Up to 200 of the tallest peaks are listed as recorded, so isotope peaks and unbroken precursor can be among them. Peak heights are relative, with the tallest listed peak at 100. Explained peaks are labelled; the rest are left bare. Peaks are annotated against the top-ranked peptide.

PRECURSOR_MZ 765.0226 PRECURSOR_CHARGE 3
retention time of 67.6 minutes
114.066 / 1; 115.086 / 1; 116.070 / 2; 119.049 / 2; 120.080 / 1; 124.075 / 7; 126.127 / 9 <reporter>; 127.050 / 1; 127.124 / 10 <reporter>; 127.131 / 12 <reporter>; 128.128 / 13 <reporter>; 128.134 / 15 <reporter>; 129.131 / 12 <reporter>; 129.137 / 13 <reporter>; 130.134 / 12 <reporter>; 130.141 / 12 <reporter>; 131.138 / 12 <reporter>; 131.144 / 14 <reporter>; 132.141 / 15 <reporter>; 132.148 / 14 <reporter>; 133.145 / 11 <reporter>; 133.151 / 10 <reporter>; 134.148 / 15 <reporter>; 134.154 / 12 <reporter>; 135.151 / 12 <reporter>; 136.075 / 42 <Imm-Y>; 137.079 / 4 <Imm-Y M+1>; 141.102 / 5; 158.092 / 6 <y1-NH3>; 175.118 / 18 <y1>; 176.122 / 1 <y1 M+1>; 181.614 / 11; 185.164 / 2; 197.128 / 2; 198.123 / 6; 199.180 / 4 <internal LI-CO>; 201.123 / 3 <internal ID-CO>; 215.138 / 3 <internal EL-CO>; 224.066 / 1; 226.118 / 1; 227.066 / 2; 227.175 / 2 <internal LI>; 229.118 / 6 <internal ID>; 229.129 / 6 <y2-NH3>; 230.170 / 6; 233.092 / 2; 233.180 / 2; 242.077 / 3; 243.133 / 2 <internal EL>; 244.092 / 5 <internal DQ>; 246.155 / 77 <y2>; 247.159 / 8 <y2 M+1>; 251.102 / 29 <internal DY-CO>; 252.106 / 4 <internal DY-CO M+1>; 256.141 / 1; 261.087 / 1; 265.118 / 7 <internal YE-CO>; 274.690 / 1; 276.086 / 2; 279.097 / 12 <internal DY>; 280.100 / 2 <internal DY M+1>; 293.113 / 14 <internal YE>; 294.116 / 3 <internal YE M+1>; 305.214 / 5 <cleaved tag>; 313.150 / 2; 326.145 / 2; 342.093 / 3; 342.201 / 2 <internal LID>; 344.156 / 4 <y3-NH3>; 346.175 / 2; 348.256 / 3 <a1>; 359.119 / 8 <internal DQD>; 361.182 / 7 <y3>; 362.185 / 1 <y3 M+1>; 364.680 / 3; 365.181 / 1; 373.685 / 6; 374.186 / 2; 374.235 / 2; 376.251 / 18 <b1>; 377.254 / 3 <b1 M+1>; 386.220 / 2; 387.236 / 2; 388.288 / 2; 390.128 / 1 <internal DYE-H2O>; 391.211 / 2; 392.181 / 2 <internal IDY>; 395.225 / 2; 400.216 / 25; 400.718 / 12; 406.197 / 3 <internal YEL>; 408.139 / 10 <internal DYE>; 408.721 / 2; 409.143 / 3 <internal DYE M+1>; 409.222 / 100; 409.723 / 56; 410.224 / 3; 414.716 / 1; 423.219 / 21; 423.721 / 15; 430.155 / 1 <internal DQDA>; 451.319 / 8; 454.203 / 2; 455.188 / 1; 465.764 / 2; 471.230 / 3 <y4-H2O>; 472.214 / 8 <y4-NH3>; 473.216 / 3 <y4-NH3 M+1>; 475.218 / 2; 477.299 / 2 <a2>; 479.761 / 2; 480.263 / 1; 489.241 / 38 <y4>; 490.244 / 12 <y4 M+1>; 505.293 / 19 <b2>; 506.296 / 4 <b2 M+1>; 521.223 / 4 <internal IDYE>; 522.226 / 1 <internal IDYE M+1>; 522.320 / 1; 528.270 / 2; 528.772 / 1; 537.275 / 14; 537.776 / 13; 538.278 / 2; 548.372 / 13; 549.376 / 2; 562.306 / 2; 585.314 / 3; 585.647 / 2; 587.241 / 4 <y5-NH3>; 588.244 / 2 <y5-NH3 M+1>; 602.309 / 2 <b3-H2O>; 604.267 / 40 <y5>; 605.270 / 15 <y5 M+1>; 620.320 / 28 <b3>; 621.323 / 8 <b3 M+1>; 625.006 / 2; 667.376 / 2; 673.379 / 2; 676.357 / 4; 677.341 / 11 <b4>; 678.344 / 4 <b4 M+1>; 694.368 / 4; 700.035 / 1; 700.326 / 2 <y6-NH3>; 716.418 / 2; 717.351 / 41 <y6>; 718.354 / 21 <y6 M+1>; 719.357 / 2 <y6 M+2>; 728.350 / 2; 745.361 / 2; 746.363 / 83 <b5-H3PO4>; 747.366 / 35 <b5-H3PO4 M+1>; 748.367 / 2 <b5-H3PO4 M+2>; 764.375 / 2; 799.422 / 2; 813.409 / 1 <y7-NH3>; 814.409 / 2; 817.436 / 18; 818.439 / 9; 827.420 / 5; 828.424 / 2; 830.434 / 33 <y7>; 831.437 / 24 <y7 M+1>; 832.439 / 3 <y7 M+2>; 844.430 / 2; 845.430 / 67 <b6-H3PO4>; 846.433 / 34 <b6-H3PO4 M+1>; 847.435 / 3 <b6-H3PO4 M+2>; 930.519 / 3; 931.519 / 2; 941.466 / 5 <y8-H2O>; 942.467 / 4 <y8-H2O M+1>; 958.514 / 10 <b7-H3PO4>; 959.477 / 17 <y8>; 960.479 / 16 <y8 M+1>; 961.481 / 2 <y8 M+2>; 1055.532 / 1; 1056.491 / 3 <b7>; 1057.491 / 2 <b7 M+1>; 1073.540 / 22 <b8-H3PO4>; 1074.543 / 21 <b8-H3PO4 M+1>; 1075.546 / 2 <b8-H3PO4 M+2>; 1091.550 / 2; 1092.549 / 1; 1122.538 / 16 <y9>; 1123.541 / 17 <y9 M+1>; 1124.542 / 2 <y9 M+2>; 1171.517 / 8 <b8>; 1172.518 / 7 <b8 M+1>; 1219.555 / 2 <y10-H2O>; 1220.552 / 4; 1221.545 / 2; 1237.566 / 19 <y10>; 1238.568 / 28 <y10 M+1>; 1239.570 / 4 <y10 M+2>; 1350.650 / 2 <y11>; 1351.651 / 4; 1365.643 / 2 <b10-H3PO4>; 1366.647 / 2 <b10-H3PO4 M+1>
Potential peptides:
* (tmtpro)-AEDGS(ph)VIDYELIDQDAR (0.99)
Calculated monoisotopic mass: 2292.0483 Da
Protein's organism: Homo sapiens

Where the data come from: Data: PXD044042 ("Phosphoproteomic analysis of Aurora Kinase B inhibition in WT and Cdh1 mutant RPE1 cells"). Species: Homo sapiens. The protease here was trypsin. The mass spectrometer used was Orbitrap Eclipse, with HCD as the fragmentation method.